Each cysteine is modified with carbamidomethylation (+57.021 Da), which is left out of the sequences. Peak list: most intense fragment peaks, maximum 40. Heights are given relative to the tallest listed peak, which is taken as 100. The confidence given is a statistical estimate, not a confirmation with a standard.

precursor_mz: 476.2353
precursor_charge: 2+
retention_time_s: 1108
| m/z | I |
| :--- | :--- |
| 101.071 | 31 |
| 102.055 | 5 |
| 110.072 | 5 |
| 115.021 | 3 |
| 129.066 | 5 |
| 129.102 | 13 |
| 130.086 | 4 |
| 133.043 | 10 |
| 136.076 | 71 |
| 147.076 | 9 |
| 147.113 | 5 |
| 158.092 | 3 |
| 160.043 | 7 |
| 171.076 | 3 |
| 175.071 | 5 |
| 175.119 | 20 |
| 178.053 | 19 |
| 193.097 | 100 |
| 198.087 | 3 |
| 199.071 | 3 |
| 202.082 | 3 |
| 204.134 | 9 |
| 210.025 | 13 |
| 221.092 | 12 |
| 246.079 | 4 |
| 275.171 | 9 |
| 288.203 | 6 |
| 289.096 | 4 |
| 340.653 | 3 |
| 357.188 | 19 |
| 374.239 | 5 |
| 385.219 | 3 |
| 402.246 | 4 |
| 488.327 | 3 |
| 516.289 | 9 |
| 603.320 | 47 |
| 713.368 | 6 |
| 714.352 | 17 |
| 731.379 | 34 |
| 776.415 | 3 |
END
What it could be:
1) GYQSNNLR [0.99]
Chemical formula: C39H62N14O14
Theoretical neutral mass: 950.4570 Da
Mass error: -1.0 ppm
Intensity explained: 72%
Order not fixed by the main ion series: G1-Y2
Labelled peaks: {"imm(Q)": 101.071, "imm(Y)": 136.076, "y1-NH3+": 158.092, "y1+": 175.119, "a2+": 193.097, "int(SN)": 202.082, "b2+": 221.092, "y2+": 288.203, "y6-H2O++": 357.188, "y3-NH3+": 385.219, "y3+": 402.246, "y4+": 516.289, "y5+": 603.320, "y6-H2O+": 713.368, "y6-NH3+": 714.352, "y6+": 731.379}

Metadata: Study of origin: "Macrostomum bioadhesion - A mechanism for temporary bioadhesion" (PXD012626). Taxonomy: Macrostomum lignano. Recorded for this sample: strain: DV1; material: adhesive footprints. Proteolytic enzyme: trypsin. Peptides were fragmented with HCD and the spectra were recorded on Q Exactive.